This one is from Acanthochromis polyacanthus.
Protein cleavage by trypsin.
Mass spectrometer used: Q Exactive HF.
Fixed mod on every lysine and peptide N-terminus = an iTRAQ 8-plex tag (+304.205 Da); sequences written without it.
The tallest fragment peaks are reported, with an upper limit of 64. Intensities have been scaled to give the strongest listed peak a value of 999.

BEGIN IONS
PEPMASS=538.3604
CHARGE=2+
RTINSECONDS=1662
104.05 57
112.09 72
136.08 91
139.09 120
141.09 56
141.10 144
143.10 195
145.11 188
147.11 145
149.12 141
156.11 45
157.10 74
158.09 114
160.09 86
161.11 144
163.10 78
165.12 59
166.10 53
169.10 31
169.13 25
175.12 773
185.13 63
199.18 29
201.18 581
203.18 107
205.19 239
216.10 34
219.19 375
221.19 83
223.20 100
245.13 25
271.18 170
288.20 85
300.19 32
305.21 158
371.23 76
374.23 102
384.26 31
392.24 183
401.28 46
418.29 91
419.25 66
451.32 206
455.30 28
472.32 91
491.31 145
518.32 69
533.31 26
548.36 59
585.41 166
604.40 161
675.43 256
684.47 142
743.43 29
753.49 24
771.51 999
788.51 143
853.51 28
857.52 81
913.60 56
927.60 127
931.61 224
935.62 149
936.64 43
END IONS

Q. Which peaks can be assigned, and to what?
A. Imm-R-NH3 at 112.09; y1-NH3 at 158.09; y1 at 175.12; y2-NH3 at 271.18; y2 at 288.20; tag ion at 305.21; y3-NH3 at 384.26; b1 at 392.24; y3 at 401.28; y4-NH3 at 455.30; y4 at 472.32; b2 at 491.31; y5 at 585.41; b3 at 604.40; b4 at 675.43; y6 at 684.47; b5 at 788.51

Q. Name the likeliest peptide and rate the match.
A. SVIALLR
Confidence: 99%
Alternatives: n/a

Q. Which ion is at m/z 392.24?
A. The peak at m/z 392.24 belongs to b1, i.e. the first residue (S), charge 1+.

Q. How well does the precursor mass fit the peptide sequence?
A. m/z (calc) = 538.3607; error = -0.5 ppm.